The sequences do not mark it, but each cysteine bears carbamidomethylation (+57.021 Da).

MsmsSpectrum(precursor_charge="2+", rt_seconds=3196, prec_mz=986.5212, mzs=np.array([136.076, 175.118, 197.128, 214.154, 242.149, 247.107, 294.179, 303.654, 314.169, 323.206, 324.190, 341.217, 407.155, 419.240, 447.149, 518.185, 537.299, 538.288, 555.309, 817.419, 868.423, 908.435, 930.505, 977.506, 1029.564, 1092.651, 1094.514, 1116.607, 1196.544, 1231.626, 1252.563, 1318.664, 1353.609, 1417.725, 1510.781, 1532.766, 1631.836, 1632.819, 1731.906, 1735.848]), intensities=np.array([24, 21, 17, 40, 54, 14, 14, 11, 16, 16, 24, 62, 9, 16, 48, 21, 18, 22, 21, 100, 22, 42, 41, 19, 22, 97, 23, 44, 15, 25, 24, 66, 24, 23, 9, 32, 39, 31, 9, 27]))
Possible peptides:
#1 QLVVDVSDSVLPVSDLMR: 99%
Mods: none; Monoisotopic mass: 1971.0347 Da; Share of listed intensity explained: 61%; Backbone bonds with an ion: 12 of 17; Observed mass: 1971.028 Da; Residues whose order the peaks leave open: Q1-L2, P12-D15, L16-M17
Explained peaks:
* 817.419 = y7
* 1318.664 = y12
* 341.217 = b3
* 242.149 = b2
* 1116.607 = y10
* 930.505 = y8
* 214.154 = a2
* 1631.836 = y15
* 1532.766 = y14
* 1231.626 = y11
* 324.190 = b3-NH3
* 1417.725 = y13
* 538.288 = b5-NH3
* 1029.564 = y9
* 555.309 = b5
* 175.118 = y1
* 977.506 = precursor-H2O++
* 537.299 = b5-H2O
* 197.128 = internal-PV
* 314.169 = internal-VVD
* 419.240 = y3
* 323.206 = b3-H2O

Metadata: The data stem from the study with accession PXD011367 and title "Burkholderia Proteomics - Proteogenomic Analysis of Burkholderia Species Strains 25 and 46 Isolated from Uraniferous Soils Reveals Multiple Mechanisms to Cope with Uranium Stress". Sample species: Burkholderia sp. H5.7(2011). Sample details: strain: SRS-46; genome: SAMN08567954; material: cells; treatment: uranyl nitrate; dose: 1000 µM uranium; time: 1 day; medium: 4 M medium with 0.04% yeast extract. The sample was digested using trypsin. Instrument | Q Exactive.